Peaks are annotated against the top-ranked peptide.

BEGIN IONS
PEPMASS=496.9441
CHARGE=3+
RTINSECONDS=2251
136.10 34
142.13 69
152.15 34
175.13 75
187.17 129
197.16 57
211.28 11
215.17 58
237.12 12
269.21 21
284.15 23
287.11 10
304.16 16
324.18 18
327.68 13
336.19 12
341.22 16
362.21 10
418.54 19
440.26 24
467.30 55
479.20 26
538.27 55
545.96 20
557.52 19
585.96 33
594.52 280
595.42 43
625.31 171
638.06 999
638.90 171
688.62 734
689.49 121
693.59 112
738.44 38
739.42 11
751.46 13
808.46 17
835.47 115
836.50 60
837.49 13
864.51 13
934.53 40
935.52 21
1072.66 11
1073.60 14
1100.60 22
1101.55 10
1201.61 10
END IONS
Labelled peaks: 136.10 -> imm(Y); 175.13 -> y1; 187.17 -> a2; 197.16 -> b2-18; 215.17 -> b2; 284.15 -> b3-18; 304.16 -> y2; 467.30 -> y3; 538.27 -> y4; 545.96 -> y9^2; 594.52 -> y10^2; 625.31 -> y5; 638.06 -> y11^2; 688.62 -> y12^2; 738.44 -> y6; 739.42 -> y6 isotope; 751.46 -> b7; 835.47 -> y7; 836.50 -> y7 isotope; 864.51 -> b8; 934.53 -> y8; 935.52 -> y8 isotope
Match: LTSPRVPLSAYER 99%
Mods: none; Elemental formula: C66H109N19O20; Monoisotopic mass: 1487.8096 Da; Intensity explained: 77%; Bonds covered: 12 of 12; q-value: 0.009; Protein: Serine/arginine repetitive matrix protein 2 (SRRM2, Q9UQ35); Location: 2380-2392; Protein's organism: Homo sapiens; Measured neutral mass: 1487.810 Da

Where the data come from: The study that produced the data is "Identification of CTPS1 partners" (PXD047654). In terms of species, the sample is from Homo sapiens. Sample conditions: strain: HEK293T; material: cells; extract: GFP-Trap immunoprecipitate, on-bead tryptic digest. Enzyme used for proteolysis: trypsin. Note that the data were acquired on Orbitrap Fusion with HCD fragmentation. Fragment m/z values are accurate only to about 0.5.